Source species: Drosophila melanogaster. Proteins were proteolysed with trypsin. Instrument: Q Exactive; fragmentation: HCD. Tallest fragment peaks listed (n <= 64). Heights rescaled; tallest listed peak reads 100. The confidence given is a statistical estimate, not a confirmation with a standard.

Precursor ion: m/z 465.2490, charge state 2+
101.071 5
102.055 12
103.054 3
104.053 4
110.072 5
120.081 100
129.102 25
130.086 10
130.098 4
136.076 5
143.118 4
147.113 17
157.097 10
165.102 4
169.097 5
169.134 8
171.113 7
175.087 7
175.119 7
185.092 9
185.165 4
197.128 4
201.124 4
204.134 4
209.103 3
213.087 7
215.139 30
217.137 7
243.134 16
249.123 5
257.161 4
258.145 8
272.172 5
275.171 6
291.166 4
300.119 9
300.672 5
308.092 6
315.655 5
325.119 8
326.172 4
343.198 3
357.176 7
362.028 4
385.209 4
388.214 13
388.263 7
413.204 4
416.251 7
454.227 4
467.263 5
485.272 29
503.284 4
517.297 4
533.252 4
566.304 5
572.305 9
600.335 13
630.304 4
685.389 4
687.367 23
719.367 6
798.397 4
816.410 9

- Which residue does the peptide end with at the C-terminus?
  K, lysine.

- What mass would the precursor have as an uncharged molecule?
  A neutral mass of 928.483 Da follows from (m/z − 1.00728) × 2.

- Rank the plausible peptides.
  - IESPDLQK (99%)

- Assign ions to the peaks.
  y1+ 147.113; y2+ 275.171; y4+ 503.284; y5+ 600.335; y5++ 300.672; y6+ 687.367; y7+ 816.410; b2+ 243.134; y1-H2O+ 129.102; y1-NH3+ 130.086; y2-H2O+ 257.161; y2-NH3+ 258.145; y4-H2O+ 485.272; y7-H2O+ 798.397; a2+ 215.139; int(SPD) 300.119; int(PDL) 326.172; int(DLQ) 357.176; int(SPDL) 413.204; int(PDLQ) 454.227; immonium Q 101.071; immonium E 102.055

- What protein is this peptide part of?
  LD21545p (cg12129, Q7JW66), residues 254 to 261.